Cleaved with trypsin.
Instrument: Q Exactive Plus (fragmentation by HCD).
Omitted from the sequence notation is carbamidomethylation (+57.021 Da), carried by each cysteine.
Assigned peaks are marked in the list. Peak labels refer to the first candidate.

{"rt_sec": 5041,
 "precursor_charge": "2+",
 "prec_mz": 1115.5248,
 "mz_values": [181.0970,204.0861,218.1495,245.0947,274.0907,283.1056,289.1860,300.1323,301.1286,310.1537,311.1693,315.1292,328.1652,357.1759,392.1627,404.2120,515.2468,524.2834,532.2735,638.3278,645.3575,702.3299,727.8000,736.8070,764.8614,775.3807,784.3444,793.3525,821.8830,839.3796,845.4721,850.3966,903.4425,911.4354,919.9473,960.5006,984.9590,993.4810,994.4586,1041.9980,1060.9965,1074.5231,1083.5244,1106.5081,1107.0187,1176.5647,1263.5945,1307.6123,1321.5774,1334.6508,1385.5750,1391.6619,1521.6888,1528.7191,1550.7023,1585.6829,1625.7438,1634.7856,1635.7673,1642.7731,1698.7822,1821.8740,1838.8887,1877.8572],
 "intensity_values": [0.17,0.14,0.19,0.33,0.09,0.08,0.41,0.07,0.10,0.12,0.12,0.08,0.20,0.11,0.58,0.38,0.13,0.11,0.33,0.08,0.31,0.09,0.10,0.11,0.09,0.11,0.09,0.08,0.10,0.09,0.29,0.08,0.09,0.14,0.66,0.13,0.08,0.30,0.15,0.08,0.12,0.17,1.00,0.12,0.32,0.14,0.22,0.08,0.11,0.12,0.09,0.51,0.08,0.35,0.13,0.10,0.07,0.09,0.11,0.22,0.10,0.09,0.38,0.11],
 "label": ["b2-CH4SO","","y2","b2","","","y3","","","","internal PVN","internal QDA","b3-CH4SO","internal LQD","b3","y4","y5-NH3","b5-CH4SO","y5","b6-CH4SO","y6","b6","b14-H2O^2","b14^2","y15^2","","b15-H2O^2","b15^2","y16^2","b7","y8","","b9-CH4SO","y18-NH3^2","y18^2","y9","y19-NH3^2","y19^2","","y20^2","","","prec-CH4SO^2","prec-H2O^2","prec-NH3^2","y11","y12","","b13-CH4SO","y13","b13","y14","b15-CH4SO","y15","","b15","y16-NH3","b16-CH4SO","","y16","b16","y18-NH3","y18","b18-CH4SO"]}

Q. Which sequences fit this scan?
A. M[Oxidation]PFPVNHGASSEDSLLQDAAK
Estimated probability: 99%

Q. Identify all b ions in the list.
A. b2, b3, b6, b7, b13, b14, b15 and b16.